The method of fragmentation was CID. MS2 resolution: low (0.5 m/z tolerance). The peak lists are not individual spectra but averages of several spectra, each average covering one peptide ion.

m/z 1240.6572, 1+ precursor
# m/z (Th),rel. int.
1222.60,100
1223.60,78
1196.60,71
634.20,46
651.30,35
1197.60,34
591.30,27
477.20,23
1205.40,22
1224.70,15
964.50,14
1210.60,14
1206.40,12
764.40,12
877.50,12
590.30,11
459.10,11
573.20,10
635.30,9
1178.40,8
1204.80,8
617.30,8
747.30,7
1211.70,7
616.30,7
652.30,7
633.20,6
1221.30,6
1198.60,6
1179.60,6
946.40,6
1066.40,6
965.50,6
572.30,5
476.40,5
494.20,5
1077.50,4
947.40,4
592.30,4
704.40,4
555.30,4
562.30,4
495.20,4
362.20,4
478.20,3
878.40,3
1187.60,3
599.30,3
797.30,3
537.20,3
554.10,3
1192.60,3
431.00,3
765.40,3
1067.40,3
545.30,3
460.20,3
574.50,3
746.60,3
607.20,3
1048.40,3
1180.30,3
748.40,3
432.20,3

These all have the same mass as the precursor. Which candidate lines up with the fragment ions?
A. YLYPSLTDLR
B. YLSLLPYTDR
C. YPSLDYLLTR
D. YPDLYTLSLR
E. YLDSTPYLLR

Answer: B
The b and y ion matches total 6 for A, 9 for B, 3 for C, 3 for D and 3 for E.

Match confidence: 0.99
Fragment matches:
651.30	y5
764.40	y6 +L
877.50	y7 +L
964.50	y8 +S
477.20	b4
590.30	b5 +L
634.20	y5-17
572.30	b5-18
1222.60	precursor-18
478.20	b4 13C
635.30	y5-17 13C
652.30	y5 13C
765.40	y6 13C
878.40	y7 13C
965.50	y8 13C